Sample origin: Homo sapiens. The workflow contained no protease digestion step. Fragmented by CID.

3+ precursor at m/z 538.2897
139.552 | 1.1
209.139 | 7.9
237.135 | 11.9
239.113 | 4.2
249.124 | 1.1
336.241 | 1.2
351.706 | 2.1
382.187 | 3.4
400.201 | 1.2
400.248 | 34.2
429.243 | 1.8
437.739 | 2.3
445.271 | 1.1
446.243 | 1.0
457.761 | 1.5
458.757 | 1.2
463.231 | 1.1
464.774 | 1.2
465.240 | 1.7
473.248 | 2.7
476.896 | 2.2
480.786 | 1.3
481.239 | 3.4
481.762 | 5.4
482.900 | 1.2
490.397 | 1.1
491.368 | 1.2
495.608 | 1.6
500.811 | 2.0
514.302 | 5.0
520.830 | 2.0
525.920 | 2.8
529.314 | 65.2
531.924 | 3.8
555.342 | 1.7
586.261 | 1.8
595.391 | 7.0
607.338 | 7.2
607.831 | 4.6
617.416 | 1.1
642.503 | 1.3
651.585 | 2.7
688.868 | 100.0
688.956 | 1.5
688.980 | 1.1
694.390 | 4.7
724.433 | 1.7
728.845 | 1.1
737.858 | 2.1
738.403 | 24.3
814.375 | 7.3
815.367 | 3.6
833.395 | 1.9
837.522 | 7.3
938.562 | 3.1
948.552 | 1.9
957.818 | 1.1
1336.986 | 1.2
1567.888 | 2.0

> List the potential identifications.
HVYGELDVQIQRR
P(correct): 99%

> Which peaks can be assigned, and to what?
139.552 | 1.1 ?
209.139 | 7.9 a2
237.135 | 11.9 b2
239.113 | 4.2 ?
249.124 | 1.1 ?
336.241 | 1.2 ?
351.706 | 2.1 ?
382.187 | 3.4 b3-H2O
400.201 | 1.2 b3
400.248 | 34.2 y6^2
429.243 | 1.8 ?
437.739 | 2.3 ?
445.271 | 1.1 ?
446.243 | 1.0 ?
457.761 | 1.5 y7^2
458.757 | 1.2 ?
463.231 | 1.1 ?
464.774 | 1.2 ?
465.240 | 1.7 ?
473.248 | 2.7 ?
476.896 | 2.2 ?
480.786 | 1.3 ?
481.239 | 3.4 ?
481.762 | 5.4 ?
482.900 | 1.2 ?
490.397 | 1.1 ?
491.368 | 1.2 ?
495.608 | 1.6 ?
500.811 | 2.0 ?
514.302 | 5.0 y8^2
520.830 | 2.0 ?
525.920 | 2.8 ?
529.314 | 65.2 ?
531.924 | 3.8 ?
555.342 | 1.7 y4-NH3
586.261 | 1.8 b5
595.391 | 7.0 ?
607.338 | 7.2 y10^2
607.831 | 4.6 ?
617.416 | 1.1 ?
642.503 | 1.3 ?
651.585 | 2.7 ?
688.868 | 100.0 y11^2
688.956 | 1.5 ?
688.980 | 1.1 ?
694.390 | 4.7 ?
724.433 | 1.7 ?
728.845 | 1.1 ?
737.858 | 2.1 ?
738.403 | 24.3 y12^2
814.375 | 7.3 b7
815.367 | 3.6 ?
833.395 | 1.9 ?
837.522 | 7.3 ?
938.562 | 3.1 ?
948.552 | 1.9 ?
957.818 | 1.1 ?
1336.986 | 1.2 ?
1567.888 | 2.0 ?